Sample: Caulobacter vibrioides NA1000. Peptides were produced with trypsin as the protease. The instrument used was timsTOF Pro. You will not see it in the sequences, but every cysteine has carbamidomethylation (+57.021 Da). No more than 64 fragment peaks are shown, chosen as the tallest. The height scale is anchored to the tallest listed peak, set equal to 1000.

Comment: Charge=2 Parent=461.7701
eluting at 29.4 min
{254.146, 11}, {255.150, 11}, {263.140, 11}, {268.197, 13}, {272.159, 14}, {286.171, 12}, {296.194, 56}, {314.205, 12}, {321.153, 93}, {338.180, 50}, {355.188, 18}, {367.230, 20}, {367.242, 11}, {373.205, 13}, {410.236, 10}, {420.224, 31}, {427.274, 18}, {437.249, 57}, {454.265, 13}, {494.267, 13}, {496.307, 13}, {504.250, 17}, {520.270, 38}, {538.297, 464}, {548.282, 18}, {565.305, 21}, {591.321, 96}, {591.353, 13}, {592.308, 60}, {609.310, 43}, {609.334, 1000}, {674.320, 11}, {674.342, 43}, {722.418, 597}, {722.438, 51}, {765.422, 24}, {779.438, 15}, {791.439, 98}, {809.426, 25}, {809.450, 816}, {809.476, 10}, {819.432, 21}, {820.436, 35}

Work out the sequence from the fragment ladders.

The precursor's neutral mass is 921.526 Da, given m/z 461.7701 and charge 2+.

y ladder as read from the C-terminus, with water plus a proton (19.018) as the base:
y2 338.180: +319.162 = possibly R + Y (order not shown)
y3 437.249: +99.069 = V
y4 538.297: +101.048 = T
y5 609.334: +71.037 = A
y6 722.418: +113.084 = L/I
y7 809.450: +87.032 = S
Remainder from the last y ion to MH+: 113.08 = L/I

Partial sequence: LSLATV{319.162}. I and L are not distinguished.

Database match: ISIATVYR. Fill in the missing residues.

319.162: YR, 319.164 by calculation
The peptide's calculated mass is 921.528 Da.

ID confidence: 0.99
What each peak is:
mz,ion
338.180,y2
437.249,y3
538.297,y4
609.334,y5
722.418,y6
809.450,y7
314.205,b3
321.153,y2-17
420.224,y3-17
591.321,y5-18
592.308,y5-17
791.439,y7-18
296.194,b3-18
367.230,b4-18
263.140,internal-VY
272.159,internal-SIA
373.205,internal-SIAT